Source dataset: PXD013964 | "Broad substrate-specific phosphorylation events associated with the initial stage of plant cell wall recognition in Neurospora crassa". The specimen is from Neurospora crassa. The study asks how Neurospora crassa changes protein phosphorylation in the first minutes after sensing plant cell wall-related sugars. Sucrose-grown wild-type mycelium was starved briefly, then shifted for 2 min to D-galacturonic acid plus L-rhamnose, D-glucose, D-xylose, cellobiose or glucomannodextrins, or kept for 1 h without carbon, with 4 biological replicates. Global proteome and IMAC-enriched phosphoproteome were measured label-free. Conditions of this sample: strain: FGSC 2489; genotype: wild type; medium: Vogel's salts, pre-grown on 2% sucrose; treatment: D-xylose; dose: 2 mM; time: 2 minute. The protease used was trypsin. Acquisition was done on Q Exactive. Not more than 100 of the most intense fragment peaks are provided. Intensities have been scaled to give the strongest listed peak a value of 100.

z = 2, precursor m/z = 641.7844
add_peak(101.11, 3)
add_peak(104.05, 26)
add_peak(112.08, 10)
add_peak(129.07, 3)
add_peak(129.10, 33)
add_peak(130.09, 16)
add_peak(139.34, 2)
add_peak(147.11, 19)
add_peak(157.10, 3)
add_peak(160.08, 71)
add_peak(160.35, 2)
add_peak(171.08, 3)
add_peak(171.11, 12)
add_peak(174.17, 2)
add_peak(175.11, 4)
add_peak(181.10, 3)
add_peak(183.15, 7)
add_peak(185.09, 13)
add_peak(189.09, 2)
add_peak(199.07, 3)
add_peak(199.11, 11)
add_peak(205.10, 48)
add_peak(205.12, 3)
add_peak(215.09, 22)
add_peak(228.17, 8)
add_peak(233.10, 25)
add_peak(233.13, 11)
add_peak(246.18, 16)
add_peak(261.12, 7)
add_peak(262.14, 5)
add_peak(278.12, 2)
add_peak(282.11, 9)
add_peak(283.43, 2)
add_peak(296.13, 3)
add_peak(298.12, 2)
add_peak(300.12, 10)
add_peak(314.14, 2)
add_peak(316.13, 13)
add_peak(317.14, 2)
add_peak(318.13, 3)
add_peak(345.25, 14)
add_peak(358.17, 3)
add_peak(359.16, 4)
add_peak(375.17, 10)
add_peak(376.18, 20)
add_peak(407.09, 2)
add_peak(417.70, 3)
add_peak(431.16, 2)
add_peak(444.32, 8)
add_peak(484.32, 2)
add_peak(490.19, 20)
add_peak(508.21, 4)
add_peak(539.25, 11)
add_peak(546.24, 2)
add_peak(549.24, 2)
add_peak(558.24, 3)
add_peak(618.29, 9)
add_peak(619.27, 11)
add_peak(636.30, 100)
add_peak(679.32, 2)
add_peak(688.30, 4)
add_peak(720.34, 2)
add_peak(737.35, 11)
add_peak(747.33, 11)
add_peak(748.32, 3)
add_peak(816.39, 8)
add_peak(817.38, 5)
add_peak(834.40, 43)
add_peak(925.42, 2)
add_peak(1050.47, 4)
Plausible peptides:
1. MTTDPTPYNDK - 99%
Modified residues: none
Calculated mass: 1281.5547 Da
Intensity explained: 70%
Backbone bonds with an ion: 8 of 10
Residues the ladder does not order: M1-T2, T3-D4
Fragment matches:
* 147.11 = y1
* 262.14 = y2
* 376.18 = y3
* 539.25 = y4
* 636.30 = y5
* 737.35 = y6
* 834.40 = y7
* 417.70 = y7^2
* 1050.47 = y9
* 233.10 = b2
* 129.10 = y1-H2O
* 130.09 = y1-NH3
* 358.17 = y3-H2O
* 359.16 = y3-NH3
* 618.29 = y5-H2O
* 619.27 = y5-NH3
* 816.39 = y7-H2O
* 215.09 = b2-H2O
* 316.13 = b3-H2O
* 431.16 = b4-H2O
* 205.10 = a2
* 171.11 = PT-CO internal
* 181.10 = PT-H2O internal
* 199.11 = PT internal
* 233.13 = PY-CO internal
* 261.12 = PY internal
* 278.12 = YN internal
* 296.13 = TDP-H2O internal
* 300.12 = TTD-H2O internal
* 314.14 = TDP internal
* 318.13 = TTD internal
* 375.17 = PYN internal
* 490.19 = PYND internal
* 688.30 = PTPYND internal
* 101.11 = K immonium
* 104.05 = M immonium